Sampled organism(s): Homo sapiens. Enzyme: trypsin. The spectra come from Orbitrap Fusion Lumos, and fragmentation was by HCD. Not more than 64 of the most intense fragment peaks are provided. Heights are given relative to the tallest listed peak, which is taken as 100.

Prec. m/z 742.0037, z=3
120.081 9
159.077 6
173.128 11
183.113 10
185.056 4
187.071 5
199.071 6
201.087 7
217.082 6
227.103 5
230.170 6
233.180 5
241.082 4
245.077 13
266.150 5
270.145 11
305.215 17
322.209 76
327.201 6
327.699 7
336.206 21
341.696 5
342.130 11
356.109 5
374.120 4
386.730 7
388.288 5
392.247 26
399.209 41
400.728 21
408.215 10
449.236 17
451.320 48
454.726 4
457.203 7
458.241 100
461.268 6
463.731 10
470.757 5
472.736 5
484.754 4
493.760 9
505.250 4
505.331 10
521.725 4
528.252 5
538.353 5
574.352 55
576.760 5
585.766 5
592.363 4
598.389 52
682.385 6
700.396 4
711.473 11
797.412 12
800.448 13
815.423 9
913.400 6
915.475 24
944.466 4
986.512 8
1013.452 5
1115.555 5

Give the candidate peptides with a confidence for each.
[TMTpro]-SS[Phospho]LS[Phospho]GDEEDELFK[TMTpro]
Conf.: confident

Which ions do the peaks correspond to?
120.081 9 imm F
159.077 6 n/a
173.128 11 n/a
183.113 10 n/a
185.056 4 n/a
187.071 5 n/a
199.071 6 n/a
201.087 7 n/a
217.082 6 n/a
227.103 5 n/a
230.170 6 n/a
233.180 5 n/a
241.082 4 n/a
245.077 13 n/a
266.150 5 n/a
270.145 11 n/a
305.215 17 tag ion
322.209 76 n/a
327.201 6 n/a
327.699 7 n/a
336.206 21 n/a
341.696 5 n/a
342.130 11 n/a
356.109 5 internal DEE-H2O
374.120 4 internal DEE
386.730 7 n/a
388.288 5 n/a
392.247 26 b1
399.209 41 n/a
400.728 21 n/a
408.215 10 n/a
449.236 17 n/a
451.320 48 y1
454.726 4 n/a
457.203 7 n/a
458.241 100 n/a
461.268 6 b2-H3PO4
463.731 10 n/a
470.757 5 n/a
472.736 5 n/a
484.754 4 n/a
493.760 9 n/a
505.250 4 n/a
505.331 10 n/a
521.725 4 n/a
528.252 5 n/a
538.353 5 n/a
574.352 55 b3-H3PO4
576.760 5 n/a
585.766 5 n/a
592.363 4 n/a
598.389 52 y2
682.385 6 n/a
700.396 4 n/a
711.473 11 y3
797.412 12 n/a
800.448 13 n/a
815.423 9 n/a
913.400 6 b6-H3PO4
915.475 24 n/a
944.466 4 n/a
986.512 8 n/a
1013.452 5 n/a
1115.555 5 n/a

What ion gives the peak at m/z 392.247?
m/z 392.247 is identified as b1, representing the first residue (S), charge 1+.

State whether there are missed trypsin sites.
It has none.

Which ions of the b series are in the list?
b1.

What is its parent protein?
FK506-binding protein 15 (FKBP15, Q5T1M5), residues 1161 to 1173.